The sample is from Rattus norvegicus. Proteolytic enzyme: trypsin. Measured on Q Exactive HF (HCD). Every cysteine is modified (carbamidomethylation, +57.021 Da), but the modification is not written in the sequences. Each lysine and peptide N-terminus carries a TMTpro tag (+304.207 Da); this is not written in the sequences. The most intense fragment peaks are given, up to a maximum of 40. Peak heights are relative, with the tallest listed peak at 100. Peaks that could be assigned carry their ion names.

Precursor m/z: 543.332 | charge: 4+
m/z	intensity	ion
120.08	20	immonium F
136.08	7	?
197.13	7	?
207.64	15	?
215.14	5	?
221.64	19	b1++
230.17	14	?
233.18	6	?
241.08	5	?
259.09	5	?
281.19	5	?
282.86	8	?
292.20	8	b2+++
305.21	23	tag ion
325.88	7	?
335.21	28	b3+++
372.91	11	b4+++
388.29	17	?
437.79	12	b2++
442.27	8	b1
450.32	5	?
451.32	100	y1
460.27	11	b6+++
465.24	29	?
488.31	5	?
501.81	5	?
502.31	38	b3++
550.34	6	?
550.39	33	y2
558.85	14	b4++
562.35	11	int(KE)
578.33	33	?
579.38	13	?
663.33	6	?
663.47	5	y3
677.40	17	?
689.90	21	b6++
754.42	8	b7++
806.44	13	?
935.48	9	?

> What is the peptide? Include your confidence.
HKELFDELVK
Certainty: 0.99
Other candidates: none